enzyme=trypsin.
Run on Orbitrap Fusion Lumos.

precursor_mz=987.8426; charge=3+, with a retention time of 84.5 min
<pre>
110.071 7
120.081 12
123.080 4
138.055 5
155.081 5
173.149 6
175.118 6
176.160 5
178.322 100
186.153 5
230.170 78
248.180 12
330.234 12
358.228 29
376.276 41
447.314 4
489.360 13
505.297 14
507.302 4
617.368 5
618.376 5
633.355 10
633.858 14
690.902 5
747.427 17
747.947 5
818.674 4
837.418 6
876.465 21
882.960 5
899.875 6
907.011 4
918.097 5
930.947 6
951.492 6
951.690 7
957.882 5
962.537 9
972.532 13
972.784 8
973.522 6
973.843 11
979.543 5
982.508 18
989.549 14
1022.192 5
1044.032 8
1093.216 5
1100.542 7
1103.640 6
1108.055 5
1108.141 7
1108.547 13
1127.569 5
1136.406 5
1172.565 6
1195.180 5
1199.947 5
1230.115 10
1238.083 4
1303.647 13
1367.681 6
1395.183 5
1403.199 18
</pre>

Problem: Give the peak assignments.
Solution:
cleaved tag	230.170
y1	376.276
b1	358.228
b5	876.465
b4	747.427
y8²⁺ isotope	633.858
b6	989.549
b2	505.297
y2	489.360
b6-NH3	972.532
imm. F	120.081
a1	330.234
y8²⁺	633.355
y6	962.537
b17²⁺	1172.565
b3	618.376

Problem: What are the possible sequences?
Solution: (+229.16)-QFLEELLTTQC(+45.99)DRFSQEEIK(+229.16) [secure]